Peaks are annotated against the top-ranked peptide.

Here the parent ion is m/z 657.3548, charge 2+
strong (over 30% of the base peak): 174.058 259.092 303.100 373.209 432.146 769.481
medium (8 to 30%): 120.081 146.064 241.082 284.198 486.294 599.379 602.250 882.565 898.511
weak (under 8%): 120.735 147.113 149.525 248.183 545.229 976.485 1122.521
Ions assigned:
- y1 +K, 147.113
- y3 +PE, 373.209
- y4 +L, 486.294
- y5 +I, 599.379
- y7 +GI, 769.481
- y8 +I, 882.565
- b1 +[Acetyl]-M, 174.058
- b2 +E, 303.100
- b3 +E, 432.146
- b4 +I, 545.229
- b5 +G, 602.250
- a1, 146.064
- int EE-18, 241.082
- int EE, 259.092
- int IGI, 284.198
Ranked matches:
#1 [Acetyl]-MEEIGIILPEK, very strong, 99%
Mods: acetylation on the N-terminus
Chemical formula: C59H100N12O19S
Error: +0.2 ppm
Share of listed intensity explained: 87%
Bonds covered: 9 of 10
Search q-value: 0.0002
Residues the ladder does not order: P9-E10

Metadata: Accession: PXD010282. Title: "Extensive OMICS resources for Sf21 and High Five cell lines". Organisms in this study: Spodoptera frugiperda and Trichoplusia ni. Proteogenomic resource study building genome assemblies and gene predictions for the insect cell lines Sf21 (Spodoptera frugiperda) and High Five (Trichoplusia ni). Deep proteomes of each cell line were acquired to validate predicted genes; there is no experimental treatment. The sample: strain: High Five; material: cells; extract: tryptic peptides, high pH reversed-phase prefractionated; method: MaxQuant Andromeda peak list, HCD FTMS. Protein cleavage by trypsin. Note that fragments of known charge are reported as if singly charged.